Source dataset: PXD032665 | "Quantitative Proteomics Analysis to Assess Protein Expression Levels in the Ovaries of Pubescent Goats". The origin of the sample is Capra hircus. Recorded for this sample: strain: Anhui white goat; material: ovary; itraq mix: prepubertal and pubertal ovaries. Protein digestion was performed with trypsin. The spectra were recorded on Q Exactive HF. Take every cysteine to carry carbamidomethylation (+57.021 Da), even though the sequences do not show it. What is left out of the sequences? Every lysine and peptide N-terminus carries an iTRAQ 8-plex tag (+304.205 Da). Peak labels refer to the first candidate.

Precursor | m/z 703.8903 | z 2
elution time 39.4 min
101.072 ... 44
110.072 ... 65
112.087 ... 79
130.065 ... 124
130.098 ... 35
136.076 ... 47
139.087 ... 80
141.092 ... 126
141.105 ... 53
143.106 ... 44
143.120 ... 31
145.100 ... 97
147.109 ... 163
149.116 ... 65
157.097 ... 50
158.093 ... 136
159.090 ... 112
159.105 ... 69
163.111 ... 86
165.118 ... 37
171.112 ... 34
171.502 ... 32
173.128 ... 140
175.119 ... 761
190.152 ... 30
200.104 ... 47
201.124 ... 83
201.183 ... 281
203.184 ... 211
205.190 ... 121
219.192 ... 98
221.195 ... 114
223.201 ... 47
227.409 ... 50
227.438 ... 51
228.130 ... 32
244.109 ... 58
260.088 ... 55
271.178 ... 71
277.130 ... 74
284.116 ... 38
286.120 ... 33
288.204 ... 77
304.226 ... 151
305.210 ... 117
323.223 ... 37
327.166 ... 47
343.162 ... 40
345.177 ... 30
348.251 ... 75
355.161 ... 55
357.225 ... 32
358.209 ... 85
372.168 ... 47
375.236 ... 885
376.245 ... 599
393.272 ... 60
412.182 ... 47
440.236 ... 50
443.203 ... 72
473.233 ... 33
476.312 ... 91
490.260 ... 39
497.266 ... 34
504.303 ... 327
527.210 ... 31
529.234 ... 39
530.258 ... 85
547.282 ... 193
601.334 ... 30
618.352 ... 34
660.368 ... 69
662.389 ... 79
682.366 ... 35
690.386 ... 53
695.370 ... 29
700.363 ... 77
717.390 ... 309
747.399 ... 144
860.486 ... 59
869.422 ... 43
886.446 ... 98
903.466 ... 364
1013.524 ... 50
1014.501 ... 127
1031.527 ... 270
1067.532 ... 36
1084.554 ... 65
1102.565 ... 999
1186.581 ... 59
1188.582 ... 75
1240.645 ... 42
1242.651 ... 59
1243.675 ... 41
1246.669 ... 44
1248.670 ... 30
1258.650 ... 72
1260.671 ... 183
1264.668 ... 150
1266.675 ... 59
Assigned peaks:
  1102.565 b8-NH3
  375.236 y3
  175.119 y1
  376.245 b1
  903.466 y8
  504.303 b2
  717.390 y7
  1031.527 y9
  547.282 y5
  747.399 b4
  173.128 SI-CO internal
  158.093 y1-NH3
  1014.501 y9-NH3
  305.210 intact tag
  159.090 imm. W
  886.446 y8-NH3
  476.312 a2
  358.209 y3-NH3
  530.258 y5-NH3
  201.124 SI internal
  112.087 imm. R-NH3
  662.389 a3
  700.363 y7-NH3
  288.204 y2
  348.251 a1
  271.178 y2-NH3
  660.368 y6
  860.486 b5
  244.109 WG internal
  260.088 GDS internal
  690.386 b3
  1013.524 y9-H2O
  372.168 QWG internal
  101.072 imm. Q
  343.162 GIGD internal
  490.260 y4
  171.112 GI internal
  473.233 y4-NH3
  357.225 y3-H2O
  695.370 prec-NH3²⁺
Matches:
  AQWGIGDSIR | 0.99
Modified residues: only the fixed ones | Molecular formula: C55[13C]7H99N18[15N]O18 | Calculated mass: 1405.7621 Da | Precursor error: +2.8 ppm | Matched intensity: 63% | Measured neutral mass: 1405.766 Da | Order not shown by the fragments: none